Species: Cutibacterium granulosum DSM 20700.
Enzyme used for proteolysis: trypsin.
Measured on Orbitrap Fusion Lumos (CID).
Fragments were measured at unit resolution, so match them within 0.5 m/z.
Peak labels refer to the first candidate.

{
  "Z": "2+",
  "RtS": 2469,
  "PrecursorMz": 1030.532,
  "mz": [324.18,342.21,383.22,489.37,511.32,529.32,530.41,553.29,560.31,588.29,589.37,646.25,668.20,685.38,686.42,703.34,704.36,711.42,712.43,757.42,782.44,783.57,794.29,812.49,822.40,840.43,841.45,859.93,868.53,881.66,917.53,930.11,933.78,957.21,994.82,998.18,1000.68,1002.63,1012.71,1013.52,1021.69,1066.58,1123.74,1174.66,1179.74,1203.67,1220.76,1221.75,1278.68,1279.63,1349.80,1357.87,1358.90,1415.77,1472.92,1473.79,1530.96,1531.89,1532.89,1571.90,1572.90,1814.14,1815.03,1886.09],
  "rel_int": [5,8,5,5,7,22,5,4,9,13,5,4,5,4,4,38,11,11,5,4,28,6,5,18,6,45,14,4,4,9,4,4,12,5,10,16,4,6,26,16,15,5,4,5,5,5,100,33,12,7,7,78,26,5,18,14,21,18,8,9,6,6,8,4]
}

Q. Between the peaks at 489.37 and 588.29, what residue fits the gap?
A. Here the gap is 98.92, a match for valine (V) with its residue mass of 99.07.

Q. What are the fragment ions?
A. 383.22 (y3); 511.32 (y4); 711.42 (y6); 782.44 (y7); 881.66 (y8); 994.82 (y9); 1123.74 (y10); 1220.76 (y11); 1357.87 (y12); 1472.92 (y13); 1571.90 (y14); 859.93 (y15 2+); 933.78 (y16 2+); 342.21 (b3); 489.37 (b4); 588.29 (b5); 703.34 (b6); 840.43 (b7); 1066.58 (b9); 1179.74 (b10); 1278.68 (b11); 1349.80 (b12); 1815.03 (b16); 1886.09 (b17); 1203.67 (y11-NH3); 324.18 (b3-H2O); 685.38 (b6-H2O); 822.40 (b7-H2O); 560.31 (a5); 812.49 (a7); 1021.69 (prec-H2O 2+); 589.37 (b5 13C); 704.36 (b6 13C); 712.43 (y6 13C); 783.57 (y7 13C); 841.45 (b7 13C); 1221.75 (y11 13C); 1279.63 (b11 13C); 1358.90 (y12 13C); 1473.79 (y13 13C); 1572.90 (y14 13C)

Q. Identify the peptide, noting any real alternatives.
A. GHFFVDHPELVASLQHAR
ID confidence: 0.99

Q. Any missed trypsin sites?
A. It has none.

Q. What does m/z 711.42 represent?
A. That's y6 at m/z 711.42, in other words the last 6 residues (SLQHAR), charge 1+.

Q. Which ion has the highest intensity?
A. Identity of m/z 1220.76: y11 - the last 11 residues (PELVASLQHAR), charge 1+.